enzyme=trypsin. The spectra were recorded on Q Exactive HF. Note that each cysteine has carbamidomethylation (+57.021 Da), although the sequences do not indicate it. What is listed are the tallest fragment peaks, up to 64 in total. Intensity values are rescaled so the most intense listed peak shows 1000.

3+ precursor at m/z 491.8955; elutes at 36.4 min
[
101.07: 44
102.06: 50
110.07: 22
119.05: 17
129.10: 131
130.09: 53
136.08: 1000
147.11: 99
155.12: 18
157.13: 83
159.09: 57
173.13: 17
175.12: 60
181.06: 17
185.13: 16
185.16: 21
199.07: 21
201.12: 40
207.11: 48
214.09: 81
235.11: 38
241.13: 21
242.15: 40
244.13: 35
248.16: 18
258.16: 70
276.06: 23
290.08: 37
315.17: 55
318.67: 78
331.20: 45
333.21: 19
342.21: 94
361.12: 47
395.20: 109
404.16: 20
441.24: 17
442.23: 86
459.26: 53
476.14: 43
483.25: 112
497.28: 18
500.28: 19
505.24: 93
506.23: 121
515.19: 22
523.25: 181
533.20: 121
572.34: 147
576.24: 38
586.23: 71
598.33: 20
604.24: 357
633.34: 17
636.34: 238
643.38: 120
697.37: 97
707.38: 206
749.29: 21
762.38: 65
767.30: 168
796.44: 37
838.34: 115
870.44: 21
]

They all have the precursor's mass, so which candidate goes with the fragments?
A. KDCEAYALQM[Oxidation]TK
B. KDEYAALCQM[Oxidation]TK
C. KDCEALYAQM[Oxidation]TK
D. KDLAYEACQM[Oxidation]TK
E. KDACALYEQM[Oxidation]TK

A = KDCEAYALQM[Oxidation]TK. b and y ion matches: 14 for A, 5 for B, 9 for C, 5 for D and 6 for E.

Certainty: 0.99
Ion assignments:
101.07	Imm-Q
102.06	Imm-E
129.10	y1-H2O
130.09	y1-NH3
136.08	Imm-Y
147.11	y1
157.13	internal AL-CO
185.13	internal AL
207.11	internal AY-CO
235.11	internal AY
242.15	internal LQ
244.13	b2
248.16	y2
276.06	internal DC
290.08	internal CE
318.67	y5++
331.20	y3-CH4SO
361.12	internal CEA
395.20	y3
404.16	b3
459.26	y4-CH4SO
476.14	internal DCEA
505.24	y4-H2O
506.23	y4-NH3
515.19	b4-H2O
523.25	y4
533.20	b4
572.34	y5-CH4SO
576.24	a5
586.23	b5-H2O
604.24	b5
636.34	y5
643.38	y6-CH4SO
707.38	y6
749.29	b6-H2O
767.30	b6
838.34	b7
870.44	y7